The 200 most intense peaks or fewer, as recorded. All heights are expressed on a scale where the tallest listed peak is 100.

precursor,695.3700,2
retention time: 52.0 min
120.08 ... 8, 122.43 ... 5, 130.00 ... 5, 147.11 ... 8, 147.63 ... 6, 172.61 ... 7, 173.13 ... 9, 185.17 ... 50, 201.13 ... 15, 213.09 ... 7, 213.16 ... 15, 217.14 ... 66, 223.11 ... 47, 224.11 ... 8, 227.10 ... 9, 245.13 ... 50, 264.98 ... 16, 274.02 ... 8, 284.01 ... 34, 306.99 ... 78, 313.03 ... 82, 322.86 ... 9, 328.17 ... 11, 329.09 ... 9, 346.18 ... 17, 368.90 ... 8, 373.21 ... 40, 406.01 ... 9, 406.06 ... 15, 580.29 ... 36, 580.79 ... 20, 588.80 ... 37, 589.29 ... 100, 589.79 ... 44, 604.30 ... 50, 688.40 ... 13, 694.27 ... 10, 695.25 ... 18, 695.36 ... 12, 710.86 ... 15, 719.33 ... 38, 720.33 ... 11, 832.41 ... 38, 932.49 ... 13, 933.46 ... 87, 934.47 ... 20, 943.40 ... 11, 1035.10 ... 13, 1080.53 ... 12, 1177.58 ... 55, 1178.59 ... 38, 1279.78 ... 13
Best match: VLPFTLN(deam)SGSPEK - very high, 99%
Formula: C63H100N14O21
Mass error: +4.8 ppm
From protein: Condensin-2 complex subunit D3 (NCAPD3, P42695)
Taxon: Homo sapiens
Peak identities:
147.11	y1+
373.21	y3+
604.30	y6+
719.33	y7+
832.41	y8+
933.46	y9+
1080.53	y10+
1177.58	y11+
589.29	y11++
213.16	b2+
580.29	y11-H2O++
185.17	a2+
217.14	internal-PF-CO
227.10	internal-PE
245.13	internal-PF
328.17	internal-PFT-H2O
346.18	internal-PFT
120.08	imm F
580.79	y11-H2O++ M+1
589.79	y11++ M+1
720.33	y7+ M+1
1178.59	y11+ M+1

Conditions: Taxonomy: Homo sapiens. These are HCD spectra.